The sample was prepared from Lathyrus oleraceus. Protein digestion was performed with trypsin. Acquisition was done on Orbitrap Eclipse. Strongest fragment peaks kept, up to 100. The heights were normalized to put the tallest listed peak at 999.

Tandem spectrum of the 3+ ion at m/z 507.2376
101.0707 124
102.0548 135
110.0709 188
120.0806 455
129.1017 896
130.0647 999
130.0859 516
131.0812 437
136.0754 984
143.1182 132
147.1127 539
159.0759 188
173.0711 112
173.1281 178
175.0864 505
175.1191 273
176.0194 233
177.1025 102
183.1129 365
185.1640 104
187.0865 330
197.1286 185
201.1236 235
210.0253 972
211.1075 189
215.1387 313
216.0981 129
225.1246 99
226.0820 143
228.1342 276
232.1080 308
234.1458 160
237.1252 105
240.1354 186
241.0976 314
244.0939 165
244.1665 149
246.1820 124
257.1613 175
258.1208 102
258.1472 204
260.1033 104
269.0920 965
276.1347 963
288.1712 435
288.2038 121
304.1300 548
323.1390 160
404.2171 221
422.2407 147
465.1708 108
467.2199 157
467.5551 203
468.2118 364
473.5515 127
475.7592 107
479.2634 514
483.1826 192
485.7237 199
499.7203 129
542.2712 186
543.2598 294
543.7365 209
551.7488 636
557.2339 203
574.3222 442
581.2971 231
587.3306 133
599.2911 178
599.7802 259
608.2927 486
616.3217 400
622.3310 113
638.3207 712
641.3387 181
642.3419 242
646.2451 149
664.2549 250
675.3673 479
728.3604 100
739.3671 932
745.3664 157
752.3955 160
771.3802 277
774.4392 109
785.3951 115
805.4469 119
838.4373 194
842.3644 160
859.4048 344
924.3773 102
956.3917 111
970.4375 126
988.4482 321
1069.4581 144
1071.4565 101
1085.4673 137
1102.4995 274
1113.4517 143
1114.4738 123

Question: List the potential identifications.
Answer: SADGSTYVTGLSM[+15.9949]SK [0.99]

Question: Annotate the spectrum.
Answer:
| m/z | ion |
|---|---|
| 129.1017 | y1-H2O |
| 130.0859 | y1-NH3 |
| 131.0812 | a2 |
| 136.0754 | imm Y |
| 147.1127 | y1 |
| 159.0759 | b2 |
| 234.1458 | y2 |
| 240.1354 | int(VTG-H2O) |
| 244.0939 | int(ADG) |
| 258.1472 | int(VTG) |
| 404.2171 | y4-CH4SO |
| 468.2118 | y4 |
| 543.2598 | y10-NH3^2+ |
| 574.3222 | y6-CH4SO |
| 581.2971 | y5 |
| 638.3207 | y6 |
| 664.2549 | b7-H2O |
| 675.3673 | y7-CH4SO |
| 739.3671 | y7 |
| 774.4392 | y8-CH4SO |
| 838.4373 | y8 |